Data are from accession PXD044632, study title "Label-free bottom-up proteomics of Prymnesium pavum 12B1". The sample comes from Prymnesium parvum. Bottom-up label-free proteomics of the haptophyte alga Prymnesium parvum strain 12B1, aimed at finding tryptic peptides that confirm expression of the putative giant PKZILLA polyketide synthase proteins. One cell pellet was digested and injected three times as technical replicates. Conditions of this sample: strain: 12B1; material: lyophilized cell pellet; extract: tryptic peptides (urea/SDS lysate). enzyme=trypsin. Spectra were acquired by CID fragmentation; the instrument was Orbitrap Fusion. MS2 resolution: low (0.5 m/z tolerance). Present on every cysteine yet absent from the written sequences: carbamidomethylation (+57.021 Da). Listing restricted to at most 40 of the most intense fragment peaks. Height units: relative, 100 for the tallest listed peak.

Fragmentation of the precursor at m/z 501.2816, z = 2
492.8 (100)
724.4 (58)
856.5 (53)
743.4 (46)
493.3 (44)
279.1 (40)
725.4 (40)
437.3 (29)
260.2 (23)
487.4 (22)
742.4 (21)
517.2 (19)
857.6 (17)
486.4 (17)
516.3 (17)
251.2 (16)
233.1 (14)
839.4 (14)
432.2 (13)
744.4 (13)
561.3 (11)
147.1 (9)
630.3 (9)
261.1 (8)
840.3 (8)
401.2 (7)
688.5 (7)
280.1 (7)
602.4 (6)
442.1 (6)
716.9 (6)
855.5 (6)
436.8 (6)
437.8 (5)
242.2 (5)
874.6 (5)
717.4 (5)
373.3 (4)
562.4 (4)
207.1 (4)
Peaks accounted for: 147.1 [y1]; 242.2 [y2-H2O]; 260.2 [y2]; 401.2 [b3]; 436.8 [y7²⁺]; 486.4 [y4]; 516.3 [b4]; 724.4 [b6-H2O]; 742.4 [b6]
Candidates: {"ERDDLILK": "very strong"}
Mods: none; Molecular formula: C43H76N12O15; Precursor mass error: -6.6 ppm; Bond coverage: 5 of 7; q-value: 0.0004; From protein: Plasma membrane ATPase (AB1Y20_014485, A0AB34IDV0); Location: 547-554; Organism: Prymnesium parvum; Measured neutral mass: 1000.549 Da